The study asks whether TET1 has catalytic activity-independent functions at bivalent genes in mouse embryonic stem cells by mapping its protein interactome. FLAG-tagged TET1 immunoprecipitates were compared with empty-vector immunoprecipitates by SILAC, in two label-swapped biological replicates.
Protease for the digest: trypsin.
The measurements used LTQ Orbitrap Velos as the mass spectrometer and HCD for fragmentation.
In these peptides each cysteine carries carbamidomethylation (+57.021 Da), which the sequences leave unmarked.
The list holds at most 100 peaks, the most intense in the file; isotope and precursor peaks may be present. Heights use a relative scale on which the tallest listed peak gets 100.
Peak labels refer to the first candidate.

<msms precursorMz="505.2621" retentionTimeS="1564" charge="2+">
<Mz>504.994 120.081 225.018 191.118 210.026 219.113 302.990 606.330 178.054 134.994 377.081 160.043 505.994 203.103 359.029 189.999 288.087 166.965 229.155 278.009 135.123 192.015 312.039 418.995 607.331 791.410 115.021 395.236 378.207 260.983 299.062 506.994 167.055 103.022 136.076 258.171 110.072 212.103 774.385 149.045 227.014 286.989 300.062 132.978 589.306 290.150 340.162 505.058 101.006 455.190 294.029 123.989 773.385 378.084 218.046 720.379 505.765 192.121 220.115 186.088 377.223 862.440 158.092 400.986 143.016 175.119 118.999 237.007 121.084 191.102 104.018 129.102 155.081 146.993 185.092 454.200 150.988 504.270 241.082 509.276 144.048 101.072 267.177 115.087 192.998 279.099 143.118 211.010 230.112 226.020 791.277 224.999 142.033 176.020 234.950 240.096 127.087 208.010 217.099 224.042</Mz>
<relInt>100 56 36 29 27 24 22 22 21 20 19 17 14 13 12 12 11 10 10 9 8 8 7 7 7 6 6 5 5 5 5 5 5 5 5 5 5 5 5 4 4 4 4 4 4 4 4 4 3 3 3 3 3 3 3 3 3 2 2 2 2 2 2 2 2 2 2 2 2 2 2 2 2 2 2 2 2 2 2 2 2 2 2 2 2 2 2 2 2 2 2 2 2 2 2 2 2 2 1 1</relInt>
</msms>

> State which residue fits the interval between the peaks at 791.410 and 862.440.
Measured gap 71.030 versus residue mass 71.037: a match to alanine (A).

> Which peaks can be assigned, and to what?
y2 +NK[Label:13C(6)] (267.177), y3 +Q (395.236), y4 +N (509.276), y5 +P (606.330), y6 +N (720.379), y7 +A (791.410), y8 +A (862.440), b2 +FA (219.113), b3 +A (290.150), y1-18 (135.123), y3-18 (377.223), y3-17 (378.207), y5-17 (589.306), y7-17 (774.385), a2 (191.118), internal PNQ (340.162), imm(Q) (101.072), imm(F) (120.081), imm(F) M+1 (121.084), a2 M+1 (192.121), b2 M+1 (220.115), y5 M+1 (607.331)

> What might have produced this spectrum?
FAANPNQNK[Label:13C(6)] 0.99